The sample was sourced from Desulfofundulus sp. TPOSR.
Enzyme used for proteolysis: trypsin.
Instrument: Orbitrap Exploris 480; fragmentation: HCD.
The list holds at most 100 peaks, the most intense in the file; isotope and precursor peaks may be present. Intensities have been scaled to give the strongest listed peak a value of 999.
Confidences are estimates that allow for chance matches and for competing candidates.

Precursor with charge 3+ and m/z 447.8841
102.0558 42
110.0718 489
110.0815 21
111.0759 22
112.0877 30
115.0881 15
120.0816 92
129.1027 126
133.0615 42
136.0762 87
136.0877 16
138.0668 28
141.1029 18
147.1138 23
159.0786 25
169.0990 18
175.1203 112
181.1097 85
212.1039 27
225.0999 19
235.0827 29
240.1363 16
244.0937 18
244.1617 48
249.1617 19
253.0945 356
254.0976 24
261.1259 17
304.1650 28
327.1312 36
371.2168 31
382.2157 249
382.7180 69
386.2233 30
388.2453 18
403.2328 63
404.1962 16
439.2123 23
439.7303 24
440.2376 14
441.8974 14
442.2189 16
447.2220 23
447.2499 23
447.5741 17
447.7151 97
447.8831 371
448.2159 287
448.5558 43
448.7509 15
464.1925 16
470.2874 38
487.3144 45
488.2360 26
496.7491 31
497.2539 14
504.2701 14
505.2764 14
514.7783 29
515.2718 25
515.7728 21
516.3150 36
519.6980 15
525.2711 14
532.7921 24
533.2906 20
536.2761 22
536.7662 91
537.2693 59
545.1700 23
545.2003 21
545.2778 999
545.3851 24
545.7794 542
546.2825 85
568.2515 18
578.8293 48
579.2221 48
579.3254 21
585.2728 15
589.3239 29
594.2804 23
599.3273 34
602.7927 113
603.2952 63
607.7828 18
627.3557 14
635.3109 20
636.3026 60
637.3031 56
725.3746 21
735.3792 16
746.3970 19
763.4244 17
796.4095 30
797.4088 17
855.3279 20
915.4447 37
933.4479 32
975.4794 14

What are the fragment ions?
* 175.1203 = y1 +R
* 388.2453 = y3 +GR
* 487.3144 = y4 +V
* 244.1617 = y4(2+)
* 763.4244 = y6 +FE
* 382.2157 = y6(2+)
* 439.7303 = y7(2+) +D
* 496.7491 = y8(2+) +N
* 545.2778 = y9(2+) +P
* 602.7927 = y10(2+) +D
* 253.0945 = b2 +HD
* 464.1925 = b4 +PN
* 579.2221 = b5 +D
* 855.3279 = b7 +FE
* 371.2168 = y3-NH3
* 470.2874 = y4-NH3
* 599.3273 = y5-NH3
* 746.3970 = y6-NH3
* 975.4794 = y8-NH3
* 488.2360 = y8-NH3(2+)
* 536.2761 = y9-H2O(2+)
* 536.7662 = y9-NH3(2+)
* 594.2804 = y10-NH3(2+)
* 235.0827 = b2-H2O
* 225.0999 = a2
* 447.8831 = prec(3+)
* 212.1039 = int PN
* 327.1312 = int DPN
* 102.0558 = imm E
* 110.0718 = imm H
* 112.0877 = imm R-NH3
* 120.0816 = imm F
* 111.0759 = imm H 13C
* 254.0976 = b2 13C
* 382.7180 = y6(2+) 13C
* 448.2159 = prec(3+) 13C
* 497.2539 = y8(2+) 13C
* 537.2693 = y9-NH3(2+) 13C
* 545.7794 = y9(2+) 13C
* 546.2825 = y9(2+) 13C2
* 603.2952 = y10(2+) 13C

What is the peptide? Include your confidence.
  HDPNDFEVGRR - very high, 99%

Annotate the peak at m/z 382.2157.
Ion: y6(2+). m/z: 382.2157. Corresponds to the last 6 residues (FEVGRR), charge 2+.

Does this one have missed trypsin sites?
After R10; 1 in total.